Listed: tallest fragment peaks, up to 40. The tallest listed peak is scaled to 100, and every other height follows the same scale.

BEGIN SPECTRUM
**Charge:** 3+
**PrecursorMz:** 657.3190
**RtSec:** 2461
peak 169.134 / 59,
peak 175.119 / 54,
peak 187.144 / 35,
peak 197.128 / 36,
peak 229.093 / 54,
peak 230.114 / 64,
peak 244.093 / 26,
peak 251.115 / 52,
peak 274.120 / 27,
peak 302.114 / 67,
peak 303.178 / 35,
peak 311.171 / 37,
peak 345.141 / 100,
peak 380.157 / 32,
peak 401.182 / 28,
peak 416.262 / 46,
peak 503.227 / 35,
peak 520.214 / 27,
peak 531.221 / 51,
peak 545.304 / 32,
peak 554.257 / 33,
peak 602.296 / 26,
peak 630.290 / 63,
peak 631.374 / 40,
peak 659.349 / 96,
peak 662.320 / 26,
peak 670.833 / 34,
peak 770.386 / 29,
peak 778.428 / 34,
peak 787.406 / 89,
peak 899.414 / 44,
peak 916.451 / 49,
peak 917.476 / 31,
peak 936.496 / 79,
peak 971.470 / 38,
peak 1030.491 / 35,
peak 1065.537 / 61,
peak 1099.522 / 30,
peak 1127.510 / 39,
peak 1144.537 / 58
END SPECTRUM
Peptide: TQDWVPVNNEQNELQR
Match confidence: confident, 99%
Modifications: none; Theoretical neutral mass: 1968.9290 Da; Error: +3.1 ppm; Share of listed intensity explained: 73%; Bond coverage: 13 of 15; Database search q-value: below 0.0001; Residues whose order the peaks leave open: T1-Q2, P6-V7
Fragment matches:
169.134: int(VP-CO)
175.119: y1+
197.128: int(VP)
229.093: int(NN)
230.114: b2+
244.093: int(QD)
274.120: int(DW-CO)
302.114: int(DW)
303.178: y2+
311.171: int(PVN)
345.141: b3+
401.182: int(DWV)
416.262: y3+
503.227: a4+
531.221: b4+
545.304: y4+
554.257: int(PVNNE)
602.296: a5+
630.290: b5+
659.349: y5+
662.320: y11-NH3++
670.833: y11++
770.386: y6-NH3+
787.406: y6+
916.451: y7+
1030.491: y8+
1127.510: y9-NH3+
1144.537: y9+

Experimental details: The runs appear to be proteomic (1 µg total) injections of what may be sand samples, possibly extracted with acetic acid. They fall into two groups (e1 and e2) with three runs each. Proteins were subjected to digestion with trypsin. Note that fragmentation was by HCD.